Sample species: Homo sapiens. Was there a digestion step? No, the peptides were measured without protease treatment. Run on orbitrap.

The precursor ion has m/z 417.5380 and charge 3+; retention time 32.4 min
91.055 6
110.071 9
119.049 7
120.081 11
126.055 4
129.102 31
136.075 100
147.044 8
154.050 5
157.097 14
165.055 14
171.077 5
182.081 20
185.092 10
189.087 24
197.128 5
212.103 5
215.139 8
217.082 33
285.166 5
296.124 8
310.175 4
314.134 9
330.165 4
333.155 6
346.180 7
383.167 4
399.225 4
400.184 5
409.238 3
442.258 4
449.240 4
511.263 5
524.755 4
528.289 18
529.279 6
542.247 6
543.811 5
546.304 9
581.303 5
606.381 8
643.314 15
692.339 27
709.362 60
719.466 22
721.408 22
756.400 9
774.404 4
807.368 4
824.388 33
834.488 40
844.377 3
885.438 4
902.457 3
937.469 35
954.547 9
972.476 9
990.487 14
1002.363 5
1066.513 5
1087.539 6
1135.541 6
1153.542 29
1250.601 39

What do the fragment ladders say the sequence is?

Precursor record: m/z 417.5380 | charge 3+ | neutral mass 1249.592 Da.

y series from the C-terminal end, starting value H2O + H+ (19.018):
y1 182.081: +163.063 = Y
y2 310.175: +128.094 = K
y4 581.303: +271.128 = a gap, perhaps D + R
y5 709.362: +128.059 = Q
y6 824.388: +115.026 = D
y7 937.469: +113.081 = L/I
y8 1066.513: +129.044 = E
y9 1153.542: +87.029 = S
MH+ exceeds the last y ion by 97.06, corresponding to P

b series, read from the N-terminus, starting from a proton (1.007):
b2 185.092: +184.085 = a gap, perhaps P + S
b3 314.134: +129.042 = E
b5 542.247: +228.113 = a gap, perhaps D + L/I, or E + V, or M + P

Sequence with mass gaps: PSELDQ[271.128]KY. Each L may be isoleucine.

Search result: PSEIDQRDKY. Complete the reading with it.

- RD: calculated 271.128, observed 271.128
The peptide's calculated mass is 1249.594 Da.

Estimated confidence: confident
Fragment ions: 136.075: immonium Y; 709.362: y5; 1250.601: parent; 937.469: y7; 217.082: internal SE; 824.388: y6; 1153.542: y9; 692.339: y5-NH3; 189.087: internal SE-CO; 182.081: y1; 528.289: internal QRDK; 157.097: a2; 185.092: b2; 314.134: b3; 296.124: b3-H2O; 346.180: y5-H2O++; 1135.541: y9-H2O; 542.247: b5; 285.166: internal QR; 1066.513: y8; 581.303: y4; 524.755: y8-H2O++; 807.368: y6-NH3; 310.175: y2; 330.165: internal SEI